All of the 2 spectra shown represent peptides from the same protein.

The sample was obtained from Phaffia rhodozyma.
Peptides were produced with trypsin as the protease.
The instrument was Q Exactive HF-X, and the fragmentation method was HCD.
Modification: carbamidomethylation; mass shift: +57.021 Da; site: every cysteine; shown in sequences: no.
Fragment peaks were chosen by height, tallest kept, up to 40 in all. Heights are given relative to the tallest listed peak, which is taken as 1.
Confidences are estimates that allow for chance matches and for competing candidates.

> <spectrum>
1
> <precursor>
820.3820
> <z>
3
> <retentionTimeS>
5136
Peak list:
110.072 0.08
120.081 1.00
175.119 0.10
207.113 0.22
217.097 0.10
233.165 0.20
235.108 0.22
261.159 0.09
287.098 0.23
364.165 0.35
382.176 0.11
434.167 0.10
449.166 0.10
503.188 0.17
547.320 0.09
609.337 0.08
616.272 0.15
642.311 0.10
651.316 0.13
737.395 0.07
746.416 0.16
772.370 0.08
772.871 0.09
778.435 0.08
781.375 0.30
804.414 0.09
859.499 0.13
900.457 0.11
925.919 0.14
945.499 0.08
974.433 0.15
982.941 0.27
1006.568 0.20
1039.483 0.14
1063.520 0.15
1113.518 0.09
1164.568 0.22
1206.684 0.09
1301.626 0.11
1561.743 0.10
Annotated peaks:
110.072 imm(H)
120.081 imm(F)
175.119 y1
207.113 a2
217.097 b2-H2O
233.165 internal FL-CO
235.108 b2
261.159 internal FL
364.165 b3-H2O
382.176 b3
609.337 y5
642.311 y10-H2O^2
651.316 y10^2
737.395 y6
772.370 y12-H2O^2
772.871 y12-H2O^2 13C
781.375 y12^2
900.457 y7
974.433 y16-NH3^2
982.941 y16^2
1039.483 y17^2
1063.520 y8
1164.568 y9
1301.626 y10
1561.743 y12
Peptide call: FSFLNSSDPYHTYYQYSLAR
Match probability: 99%

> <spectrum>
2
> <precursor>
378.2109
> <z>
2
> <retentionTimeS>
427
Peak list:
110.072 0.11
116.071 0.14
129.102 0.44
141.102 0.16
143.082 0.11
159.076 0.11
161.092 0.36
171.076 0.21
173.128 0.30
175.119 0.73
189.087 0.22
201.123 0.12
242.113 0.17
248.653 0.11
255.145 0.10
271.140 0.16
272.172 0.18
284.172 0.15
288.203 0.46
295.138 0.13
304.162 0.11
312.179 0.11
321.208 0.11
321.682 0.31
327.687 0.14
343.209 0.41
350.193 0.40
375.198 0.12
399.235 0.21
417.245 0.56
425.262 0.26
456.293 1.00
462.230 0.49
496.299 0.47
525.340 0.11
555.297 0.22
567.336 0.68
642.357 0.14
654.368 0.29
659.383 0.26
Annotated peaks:
110.072 imm(H)
161.092 a2
171.076 b2-H2O
175.119 y1
189.087 b2
242.113 b3-H2O
248.653 y4^2
284.172 y5^2
312.179 y2
327.687 y6^2
425.262 y3
496.299 y4
567.336 y5
654.368 y6
Peptide call: TSAALHR
Match probability: 99%

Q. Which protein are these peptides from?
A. Splicing factor 3a, subunit 1 (A0A0F7SI04).

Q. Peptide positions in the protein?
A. TSAALHR (57-63), FSFLNSSDPYHTYYQYSLAR (84-103).

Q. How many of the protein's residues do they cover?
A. covered=27; length=769 residues; coverage=4%